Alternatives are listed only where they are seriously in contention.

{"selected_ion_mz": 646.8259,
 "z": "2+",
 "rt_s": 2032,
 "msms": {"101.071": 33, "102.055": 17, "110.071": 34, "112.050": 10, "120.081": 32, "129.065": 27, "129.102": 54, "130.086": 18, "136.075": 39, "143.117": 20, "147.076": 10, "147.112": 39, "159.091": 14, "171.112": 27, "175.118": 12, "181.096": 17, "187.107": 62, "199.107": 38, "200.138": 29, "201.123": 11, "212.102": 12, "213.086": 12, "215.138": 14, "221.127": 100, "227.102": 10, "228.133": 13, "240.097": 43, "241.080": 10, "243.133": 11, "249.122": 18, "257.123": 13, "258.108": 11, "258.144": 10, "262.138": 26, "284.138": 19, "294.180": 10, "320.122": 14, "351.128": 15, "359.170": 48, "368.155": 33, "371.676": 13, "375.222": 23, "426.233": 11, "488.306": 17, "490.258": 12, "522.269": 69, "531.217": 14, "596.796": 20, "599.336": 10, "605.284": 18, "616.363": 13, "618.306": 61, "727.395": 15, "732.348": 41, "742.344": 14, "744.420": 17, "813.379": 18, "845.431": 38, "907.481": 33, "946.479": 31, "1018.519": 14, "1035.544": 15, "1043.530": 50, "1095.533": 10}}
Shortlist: {"EQQYQQLLDK": 0.99}
Modifications: none
Calculated mass: 1291.6408 Da
Error: -2.8 ppm
Intensity explained: 32%
Bond coverage: 8 of 9
Measured neutral mass: 1291.637 Da
Order taken from the database: E1-Q2
Fragment annotation: 147.112 y1+, 262.138 y2+, 375.222 y3+, 488.306 y4+, 616.363 y5+, 744.420 y6+, 907.481 y7+, 1035.544 y8+, 258.108 b2+, 129.102 y1-H2O+, 130.086 y1-NH3+, 599.336 y5-NH3+, 727.395 y6-NH3+, 1018.519 y8-NH3+, 240.097 b2-H2O+, 241.080 b2-NH3+, 368.155 b3-H2O+, 531.217 b4-H2O+, 102.055 a1+, 101.071 immonium Q, 136.075 immonium Y

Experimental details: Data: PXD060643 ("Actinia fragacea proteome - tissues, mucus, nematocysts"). Origin (species): Actinia fragacea. SDT lysis with sonication (tissues homogenised), FASP with trypsin digestion, C18 desalting; nano-LC-MS/MS on PepMap C18 column, Q Exactive HF, positive mode, data-dependent top-15 acquisition. Recorded for this sample: extract: SDT buffer protein extract, trypsin digest. The peptides come from proteins digested with trypsin. Instrument: Q Exactive HF; fragmentation: HCD.